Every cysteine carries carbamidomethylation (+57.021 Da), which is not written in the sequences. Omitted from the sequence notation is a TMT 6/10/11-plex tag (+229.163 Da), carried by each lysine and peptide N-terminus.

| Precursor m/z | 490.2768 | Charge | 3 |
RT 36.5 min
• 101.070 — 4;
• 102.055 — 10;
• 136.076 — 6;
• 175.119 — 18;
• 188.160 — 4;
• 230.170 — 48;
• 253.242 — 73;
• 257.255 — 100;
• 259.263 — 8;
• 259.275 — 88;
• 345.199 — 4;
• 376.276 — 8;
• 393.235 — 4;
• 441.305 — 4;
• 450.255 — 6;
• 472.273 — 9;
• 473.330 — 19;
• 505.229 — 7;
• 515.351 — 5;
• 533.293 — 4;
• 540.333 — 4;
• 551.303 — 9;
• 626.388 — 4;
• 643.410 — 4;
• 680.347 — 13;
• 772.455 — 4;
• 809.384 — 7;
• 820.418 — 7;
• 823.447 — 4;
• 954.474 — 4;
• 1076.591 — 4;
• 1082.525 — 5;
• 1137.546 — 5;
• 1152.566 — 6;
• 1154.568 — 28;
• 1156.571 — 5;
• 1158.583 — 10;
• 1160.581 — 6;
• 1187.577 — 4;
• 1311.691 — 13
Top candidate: YGTEEQKR - probable, 90%
Error: -0.1 ppm
Taxon: Mytilus galloprovincialis
Precursor neutral mass: 1467.809 Da
Identified fragments: 101.07 -> immonium Q, 102.06 -> immonium E, 136.08 -> immonium Y, 175.12 -> y1, 230.17 -> intact tag, 393.24 -> b1, 450.26 -> b2, 515.35 -> y2-NH3, 533.29 -> b3-H2O, 551.30 -> b3, 643.41 -> y3-NH3, 680.35 -> b4, 772.46 -> y4-NH3, 809.38 -> b5, 1076.59 -> y7

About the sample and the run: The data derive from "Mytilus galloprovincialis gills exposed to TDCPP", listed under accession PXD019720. Species: Mytilus galloprovincialis. Recorded for this sample: run type: fraction series; material: gills; mixed conditions: control, solvent control (acetone) and TDCPP 10 µg/L at 7 and 28 days; extract: high pH reversed-phase peptide fraction; fraction: fraction 3. Proteolysis was carried out with trypsin. Instrument: LTQ Orbitrap Elite.